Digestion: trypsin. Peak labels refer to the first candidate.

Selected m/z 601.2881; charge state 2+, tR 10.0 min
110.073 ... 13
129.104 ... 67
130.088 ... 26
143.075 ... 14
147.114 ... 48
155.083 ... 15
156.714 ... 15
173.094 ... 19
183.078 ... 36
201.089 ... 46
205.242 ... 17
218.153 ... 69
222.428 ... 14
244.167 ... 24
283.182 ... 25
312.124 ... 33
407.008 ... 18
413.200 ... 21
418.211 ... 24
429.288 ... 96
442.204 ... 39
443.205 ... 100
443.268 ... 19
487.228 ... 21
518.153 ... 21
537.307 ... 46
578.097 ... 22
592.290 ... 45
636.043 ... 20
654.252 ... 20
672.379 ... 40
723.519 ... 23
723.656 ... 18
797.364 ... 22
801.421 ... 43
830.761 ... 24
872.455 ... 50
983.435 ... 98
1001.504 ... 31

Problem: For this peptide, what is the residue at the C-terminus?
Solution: Lysine [K].

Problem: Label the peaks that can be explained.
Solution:
147.114: y1+ +K
429.288: y4+ +PGK
672.379: y6+ +NE
801.421: y7+ +E
872.455: y8+ +A
1001.504: y9+ +E
201.089: b2+ +EA
129.104: y1-H2O+
130.088: y1-NH3+
183.078: b2-H2O+
312.124: b3-H2O+
173.094: a2+
592.290: p-H2O++
283.182: int(PGK)

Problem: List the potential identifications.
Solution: EAEAENEPGKK, secure, 99%

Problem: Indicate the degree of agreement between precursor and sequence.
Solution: The theoretical value, m/z 601.2884, yields a relative error of -0.5 ppm.